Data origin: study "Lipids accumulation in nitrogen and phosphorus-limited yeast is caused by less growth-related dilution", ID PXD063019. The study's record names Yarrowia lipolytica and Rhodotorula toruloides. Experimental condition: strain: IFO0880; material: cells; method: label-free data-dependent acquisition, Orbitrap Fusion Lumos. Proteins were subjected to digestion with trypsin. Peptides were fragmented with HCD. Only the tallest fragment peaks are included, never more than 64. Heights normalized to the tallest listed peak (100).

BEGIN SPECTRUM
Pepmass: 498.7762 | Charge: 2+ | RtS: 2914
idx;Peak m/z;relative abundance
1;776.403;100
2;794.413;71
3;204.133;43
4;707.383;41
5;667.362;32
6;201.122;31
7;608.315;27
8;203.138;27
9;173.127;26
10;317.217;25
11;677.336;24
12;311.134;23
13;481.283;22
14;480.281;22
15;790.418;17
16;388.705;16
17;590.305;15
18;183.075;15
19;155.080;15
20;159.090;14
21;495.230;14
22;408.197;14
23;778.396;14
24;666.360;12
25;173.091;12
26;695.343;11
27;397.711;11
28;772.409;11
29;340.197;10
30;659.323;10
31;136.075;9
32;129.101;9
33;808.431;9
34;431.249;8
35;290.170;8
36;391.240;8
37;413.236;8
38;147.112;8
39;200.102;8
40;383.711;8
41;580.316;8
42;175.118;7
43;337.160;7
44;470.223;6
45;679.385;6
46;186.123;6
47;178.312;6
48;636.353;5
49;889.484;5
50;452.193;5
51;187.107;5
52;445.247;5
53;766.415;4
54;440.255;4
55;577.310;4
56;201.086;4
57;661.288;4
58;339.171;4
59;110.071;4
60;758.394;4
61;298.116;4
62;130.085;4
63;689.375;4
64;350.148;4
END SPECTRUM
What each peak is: y2 +LA (203.138), y3 +S (290.170), b2 +AQ (200.102), b3 +H (337.160), b4 +A (408.197), b5 +S (495.230), b6 +L (608.315), b7 +V (707.383), b8 +S (794.413), b8(2+) (397.711), b2-NH3 (183.075), b6-H2O (590.305), b7-H2O (689.375), b8-H2O (776.403), b8-H2O(2+) (388.705), b9-H2O (889.484), b9-H2O(2+) (445.247), a6 (580.316), a7 (679.385), a8 (766.415), int. SL-CO (173.127), int. VS (187.107), int. SL (201.122), immonium H (110.071)
Best candidate: AQHASLVSLA (prob. 0.99)
Modified residues: none | Calculated mass: 995.5400 Da | Precursor error: -2.2 ppm | Cleavages seen: 7 of 9 | Precursor neutral mass: 995.538 Da | Cleavage: one end was not made by the enzyme